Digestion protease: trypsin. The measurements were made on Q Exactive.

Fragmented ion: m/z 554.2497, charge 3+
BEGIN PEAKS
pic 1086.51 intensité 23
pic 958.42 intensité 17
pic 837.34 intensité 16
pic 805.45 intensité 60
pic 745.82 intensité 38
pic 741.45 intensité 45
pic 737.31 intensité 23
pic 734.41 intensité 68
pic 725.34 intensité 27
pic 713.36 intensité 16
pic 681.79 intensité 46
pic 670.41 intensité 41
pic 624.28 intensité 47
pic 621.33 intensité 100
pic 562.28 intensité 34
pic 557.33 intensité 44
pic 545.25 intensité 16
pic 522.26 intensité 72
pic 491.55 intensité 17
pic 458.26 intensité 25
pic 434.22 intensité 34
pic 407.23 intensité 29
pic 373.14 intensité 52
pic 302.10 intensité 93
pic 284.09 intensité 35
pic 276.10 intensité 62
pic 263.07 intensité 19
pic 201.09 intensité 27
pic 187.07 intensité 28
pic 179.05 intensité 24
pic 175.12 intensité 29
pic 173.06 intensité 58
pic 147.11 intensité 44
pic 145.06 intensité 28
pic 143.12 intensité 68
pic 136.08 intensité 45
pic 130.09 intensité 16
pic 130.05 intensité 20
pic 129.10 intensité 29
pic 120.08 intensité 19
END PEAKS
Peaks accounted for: y1 +R at 175.12; y4 +GAM at 434.22; y5 +Q at 562.28; y6 +Y at 725.34; y9++ +D[+21.9819]QV at 545.25; y11++ +SA at 624.28; y12++ +D at 681.79; y13++ +Q at 745.82; b8 at 837.34; y13-NH3++ at 737.31; a2 at 143.12; Y immonium at 136.08
Interpretation: GLQDSADQVYQGAMR plus a sodium ion in place of a proton (+21.982 Da), site not determined 90%
Measured neutral mass: 1659.727 Da